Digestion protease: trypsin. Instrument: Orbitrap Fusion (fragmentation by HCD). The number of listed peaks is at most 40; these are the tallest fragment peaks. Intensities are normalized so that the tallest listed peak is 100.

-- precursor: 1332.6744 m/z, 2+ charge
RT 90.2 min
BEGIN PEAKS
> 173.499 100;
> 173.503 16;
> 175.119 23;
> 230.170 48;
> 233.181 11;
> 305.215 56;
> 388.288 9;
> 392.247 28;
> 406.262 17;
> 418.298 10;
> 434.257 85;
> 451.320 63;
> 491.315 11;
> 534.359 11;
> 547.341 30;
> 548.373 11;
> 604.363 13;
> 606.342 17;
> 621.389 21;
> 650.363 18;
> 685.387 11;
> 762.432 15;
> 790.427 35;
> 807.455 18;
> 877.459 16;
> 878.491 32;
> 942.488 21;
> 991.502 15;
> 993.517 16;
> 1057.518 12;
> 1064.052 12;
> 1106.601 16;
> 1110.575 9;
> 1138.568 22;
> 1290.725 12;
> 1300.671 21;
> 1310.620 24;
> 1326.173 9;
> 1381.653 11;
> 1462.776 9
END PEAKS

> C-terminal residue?
Lysine, i.e. K.

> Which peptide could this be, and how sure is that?
[TMTpro]-ELGGESNFGDALLDAGESM[Oxidation]K[TMTpro]
Match probability: 99%
Alternatives: none close

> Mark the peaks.
451.320 = y1, 685.387 = y3, 942.488 = y6, 1057.518 = y7, 434.257 = b1, 547.341 = b2, 604.363 = b3, 790.427 = b5, 877.459 = b6, 991.502 = b7, 1138.568 = b8, 1310.620 = b10, 1381.653 = b11, 534.359 = y2-CH4SO, 621.389 = y3-CH4SO, 807.455 = y5-CH4SO, 878.491 = y6-CH4SO, 993.517 = y7-CH4SO, 1106.601 = y8-CH4SO, 1290.725 = y10-CH4SO, 1462.776 = y12-CH4SO, 406.262 = a1, 762.432 = a5, 1110.575 = a8, 1300.671 = parent-CH4SO^2, 305.215 = whole tag

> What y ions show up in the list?
y1, y3, y6 and y7.

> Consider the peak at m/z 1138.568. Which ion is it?
m/z 1138.568 is assigned as b8, that is, the first 8 residues (ELGGESNF), charge 1+.